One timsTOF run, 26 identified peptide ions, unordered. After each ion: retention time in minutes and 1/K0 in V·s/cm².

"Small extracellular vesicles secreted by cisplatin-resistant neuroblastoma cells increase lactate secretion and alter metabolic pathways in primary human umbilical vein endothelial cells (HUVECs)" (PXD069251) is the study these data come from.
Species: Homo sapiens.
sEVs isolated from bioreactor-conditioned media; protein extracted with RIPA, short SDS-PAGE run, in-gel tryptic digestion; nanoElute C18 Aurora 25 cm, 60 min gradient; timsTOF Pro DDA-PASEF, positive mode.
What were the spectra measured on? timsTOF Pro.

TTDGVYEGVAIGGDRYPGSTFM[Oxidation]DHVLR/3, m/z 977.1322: 34.3 min, 1/K0 1.131
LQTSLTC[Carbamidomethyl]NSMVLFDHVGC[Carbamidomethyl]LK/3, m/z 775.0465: 43.1 min, 1/K0 1.016
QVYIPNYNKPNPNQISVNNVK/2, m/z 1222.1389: 29.0 min, 1/K0 1.256
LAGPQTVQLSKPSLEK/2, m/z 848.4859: 24.5 min, 1/K0 1.145
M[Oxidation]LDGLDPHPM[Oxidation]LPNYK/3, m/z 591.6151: 29.8 min, 1/K0 0.845
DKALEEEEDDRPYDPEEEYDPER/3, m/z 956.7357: 25.0 min, 1/K0 0.965
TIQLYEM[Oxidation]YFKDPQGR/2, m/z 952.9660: 34.0 min, 1/K0 1.185
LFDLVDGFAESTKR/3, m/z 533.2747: 41.4 min, 1/K0 0.819
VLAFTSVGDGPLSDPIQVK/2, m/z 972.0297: 46.4 min, 1/K0 1.195
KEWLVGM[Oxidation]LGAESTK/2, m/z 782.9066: 28.2 min, 1/K0 1.011
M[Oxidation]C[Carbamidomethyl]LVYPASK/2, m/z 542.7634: 18.2 min, 1/K0 0.868
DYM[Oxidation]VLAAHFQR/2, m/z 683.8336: 26.9 min, 1/K0 1.013
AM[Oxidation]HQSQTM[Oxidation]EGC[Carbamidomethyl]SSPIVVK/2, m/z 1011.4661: 14.0 min, 1/K0 1.145
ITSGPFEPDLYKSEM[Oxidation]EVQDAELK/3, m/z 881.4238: 39.2 min, 1/K0 1.071
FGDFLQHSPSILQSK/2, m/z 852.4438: 35.9 min, 1/K0 1.106
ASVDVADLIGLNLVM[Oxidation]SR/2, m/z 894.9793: 53.7 min, 1/K0 1.200
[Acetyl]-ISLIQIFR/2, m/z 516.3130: 55.3 min, 1/K0 0.853
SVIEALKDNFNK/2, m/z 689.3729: 30.6 min, 1/K0 0.999
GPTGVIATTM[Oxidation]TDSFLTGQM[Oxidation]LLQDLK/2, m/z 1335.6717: 53.6 min, 1/K0 1.355
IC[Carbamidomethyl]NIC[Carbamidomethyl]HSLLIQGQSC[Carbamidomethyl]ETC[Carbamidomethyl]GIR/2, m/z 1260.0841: 30.6 min, 1/K0 1.288
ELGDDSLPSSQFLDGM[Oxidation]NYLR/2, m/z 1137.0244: 44.8 min, 1/K0 1.220
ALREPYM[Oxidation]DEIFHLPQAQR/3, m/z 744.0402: 32.5 min, 1/K0 0.926
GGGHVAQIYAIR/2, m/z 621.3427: 18.9 min, 1/K0 0.934
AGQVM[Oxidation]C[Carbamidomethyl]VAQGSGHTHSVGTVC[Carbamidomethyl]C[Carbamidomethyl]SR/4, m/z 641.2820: 11.9 min, 1/K0 0.861
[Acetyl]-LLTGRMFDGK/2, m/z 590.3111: 27.4 min, 1/K0 0.900
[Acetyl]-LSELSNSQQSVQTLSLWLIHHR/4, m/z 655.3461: 49.0 min, 1/K0 0.892